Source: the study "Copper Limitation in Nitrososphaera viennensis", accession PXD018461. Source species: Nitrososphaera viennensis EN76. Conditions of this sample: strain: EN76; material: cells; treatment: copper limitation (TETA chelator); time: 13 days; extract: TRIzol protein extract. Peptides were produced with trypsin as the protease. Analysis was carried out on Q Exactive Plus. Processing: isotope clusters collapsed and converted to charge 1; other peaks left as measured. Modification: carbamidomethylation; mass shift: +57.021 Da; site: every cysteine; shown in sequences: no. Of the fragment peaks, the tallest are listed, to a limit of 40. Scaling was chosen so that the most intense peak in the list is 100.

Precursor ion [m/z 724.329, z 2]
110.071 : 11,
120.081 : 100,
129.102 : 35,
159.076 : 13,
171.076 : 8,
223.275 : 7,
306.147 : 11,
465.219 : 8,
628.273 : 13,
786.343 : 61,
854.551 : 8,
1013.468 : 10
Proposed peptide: TGFENLSAYCASK
Estimated probability: 0.99
Modifications: only the fixed ones | Monoisotopic mass: 1446.6449 Da | Intensity explained: 86% | Bonds covered: 5 of 12 | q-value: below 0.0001 | Protein: Glucose/ribitol dehydrogenase family protein (NVIE_011750, A0A060HIS0) | Position in protein: 145-157 | Neutral mass: 1446.643 Da
Peak labels: 628.27 -> y5 | 786.34 -> y7 | 1013.47 -> y9 | 159.08 -> b2 | 306.15 -> b3 | 129.10 -> y1-H2O | 120.08 -> imm F